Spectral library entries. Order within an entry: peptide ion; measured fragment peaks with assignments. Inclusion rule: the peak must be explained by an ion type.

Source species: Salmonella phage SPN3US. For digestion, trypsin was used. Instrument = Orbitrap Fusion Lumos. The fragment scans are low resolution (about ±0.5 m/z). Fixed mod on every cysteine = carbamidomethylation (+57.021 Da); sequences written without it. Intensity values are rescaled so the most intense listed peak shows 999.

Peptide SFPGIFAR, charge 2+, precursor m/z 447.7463
120.2 | 251 "F immonium"
157.2 | 51 "y1-H2O"
175.2 | 219 "y1"
207.1 | 999 "a2"
235.2 | 124 "b2"
246.2 | 57 "y2"
330.8 | 778 "y6^2"
393.2 | 231 "y3"
506.3 | 220 "y4"
507.4 | 42 "y4 iso1"
563.4 | 857 "y5"
643.4 | 48 "y6-NH3"
660.4 | 956 "y6"
661.4 | 70 "y6 iso1"
Probability correct: 99%

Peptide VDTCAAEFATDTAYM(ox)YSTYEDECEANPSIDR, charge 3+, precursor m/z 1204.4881
136.0 | 221 "Y immonium"
175.1 | 288 "y1"
215.2 | 83 "b2"
290.3 | 297 "y2"
298.2 | 57 "b3-H2O"
316.3 | 75 "b3"
403.2 | 91 "y3"
458.2 | 51 "b4-H2O"
490.3 | 66 "y4"
519.2 | 147 "a5"
547.2 | 67 "b5"
569.3 | 85 "y5-H2O"
587.3 | 999 "y5"
588.3 | 121 "y5 iso1"
618.3 | 55 "b6"
683.5 | 50 "y6-H2O"
701.4 | 360 "y6"
702.4 | 60 "y6 iso1"
729.4 | 67 "b7-H2O"
747.4 | 67 "b7"
772.4 | 236 "y7"
773.3 | 55 "y7 iso1"
894.3 | 95 "b8"
901.5 | 124 "y8"
902.6 | 59 "y8 iso1"
1061.6 | 136 "y9"
1190.5 | 86 "y10"
1434.5 | 60 "y12"
Probability correct: 99%